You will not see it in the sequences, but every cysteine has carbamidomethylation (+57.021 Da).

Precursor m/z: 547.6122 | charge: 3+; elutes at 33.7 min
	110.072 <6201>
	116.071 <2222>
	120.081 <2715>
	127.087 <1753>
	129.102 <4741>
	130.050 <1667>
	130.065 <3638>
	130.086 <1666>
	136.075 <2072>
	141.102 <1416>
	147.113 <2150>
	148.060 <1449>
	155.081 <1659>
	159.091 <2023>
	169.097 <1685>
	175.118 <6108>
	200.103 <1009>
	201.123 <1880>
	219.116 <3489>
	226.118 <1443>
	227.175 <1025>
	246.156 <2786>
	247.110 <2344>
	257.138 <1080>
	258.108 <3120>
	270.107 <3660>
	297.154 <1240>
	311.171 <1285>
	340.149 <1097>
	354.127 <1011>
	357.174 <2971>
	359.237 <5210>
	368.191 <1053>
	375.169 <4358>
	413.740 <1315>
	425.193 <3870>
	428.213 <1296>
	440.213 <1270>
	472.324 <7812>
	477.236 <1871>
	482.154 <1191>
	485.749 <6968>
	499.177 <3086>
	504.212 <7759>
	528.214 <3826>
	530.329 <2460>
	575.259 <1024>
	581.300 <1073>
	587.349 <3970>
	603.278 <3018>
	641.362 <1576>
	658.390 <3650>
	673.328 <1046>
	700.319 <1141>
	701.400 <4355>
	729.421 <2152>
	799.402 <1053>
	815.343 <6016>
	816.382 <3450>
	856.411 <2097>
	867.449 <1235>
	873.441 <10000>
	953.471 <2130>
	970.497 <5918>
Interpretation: TWHFGADPAQANVVK 99%
Modifications: none
Calculated monoisotopic mass: 1639.8107 Da
Bonds covered: 7 of 14
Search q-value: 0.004
Measured neutral mass: 1639.815 Da
Explained peaks: immonium H 110.072; immonium F 120.081; y1-H2O+ 129.102; y1-NH3+ 130.086; y1+ 147.113; immonium W 159.091; int. PAQ 297.154; int. PAQA 368.191; y8++ 413.740; b3+ 425.193; y5+ 530.329; int. PAQANV 581.300; y6-NH3+ 641.362; y6+ 658.390; b6+ 700.319; y7+ 729.421; b7+ 815.343

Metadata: The proteins had been digested by trypsin. Acquisition details: instrument Q Exactive, fragmentation HCD.